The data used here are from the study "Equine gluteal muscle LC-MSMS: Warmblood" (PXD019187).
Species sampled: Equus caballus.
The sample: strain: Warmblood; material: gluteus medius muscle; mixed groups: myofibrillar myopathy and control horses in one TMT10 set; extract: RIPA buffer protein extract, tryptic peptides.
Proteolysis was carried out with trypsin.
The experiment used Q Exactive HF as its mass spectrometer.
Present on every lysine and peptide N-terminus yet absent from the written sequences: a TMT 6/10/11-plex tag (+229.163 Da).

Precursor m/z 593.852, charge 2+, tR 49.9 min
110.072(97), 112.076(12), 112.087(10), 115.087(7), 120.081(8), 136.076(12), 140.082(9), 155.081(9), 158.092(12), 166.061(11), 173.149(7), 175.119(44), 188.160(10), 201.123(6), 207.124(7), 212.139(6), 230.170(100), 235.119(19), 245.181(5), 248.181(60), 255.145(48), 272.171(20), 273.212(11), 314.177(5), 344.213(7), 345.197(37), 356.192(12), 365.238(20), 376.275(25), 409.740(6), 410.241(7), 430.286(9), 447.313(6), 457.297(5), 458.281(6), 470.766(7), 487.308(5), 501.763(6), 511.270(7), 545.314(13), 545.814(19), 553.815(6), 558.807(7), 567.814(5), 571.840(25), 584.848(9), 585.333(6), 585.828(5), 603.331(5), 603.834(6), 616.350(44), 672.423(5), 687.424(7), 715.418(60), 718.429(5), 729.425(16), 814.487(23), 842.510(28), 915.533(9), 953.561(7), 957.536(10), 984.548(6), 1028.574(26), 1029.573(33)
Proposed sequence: DISAVVTPR (0.99)
Modified residues: only the fixed ones | Elemental formula: C49[13C]4H92N13[15N]O16 | Intensity explained: 47% | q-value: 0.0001
Assignments:
110.072(97) [n/a], 112.076(12) [n/a], 112.087(10) [imm. R-NH3], 115.087(7) [n/a], 120.081(8) [n/a], 136.076(12) [n/a], 140.082(9) [n/a], 155.081(9) [n/a], 158.092(12) [y1-NH3], 166.061(11) [n/a], 173.149(7) [n/a], 175.119(44) [y1], 188.160(10) [n/a], 201.123(6) [n/a], 207.124(7) [n/a], 212.139(6) [n/a], 230.170(100) [intact tag], 235.119(19) [n/a], 245.181(5) [n/a], 248.181(60) [n/a], 255.145(48) [y2-NH3], 272.171(20) [y2], 273.212(11) [n/a], 314.177(5) [n/a], 344.213(7) [n/a], 345.197(37) [b1], 356.192(12) [y3-NH3], 365.238(20) [n/a], 376.275(25) [n/a], 409.740(6) [n/a], 410.241(7) [n/a], 430.286(9) [a2], 447.313(6) [n/a], 457.297(5) [n/a], 458.281(6) [b2], 470.766(7) [n/a], 487.308(5) [n/a], 501.763(6) [n/a], 511.270(7) [n/a], 545.314(13) [b3], 545.814(19) [n/a], 553.815(6) [n/a], 558.807(7) [n/a], 567.814(5) [n/a], 571.840(25) [n/a], 584.848(9) [precursor-H2O++], 585.333(6) [n/a], 585.828(5) [n/a], 603.331(5) [n/a], 603.834(6) [n/a], 616.350(44) [b4], 672.423(5) [n/a], 687.424(7) [a5], 715.418(60) [b5], 718.429(5) [n/a], 729.425(16) [y7], 814.487(23) [b6], 842.510(28) [y8], 915.533(9) [b7], 953.561(7) [n/a], 957.536(10) [n/a], 984.548(6) [n/a], 1028.574(26) [n/a], 1029.573(33) [n/a]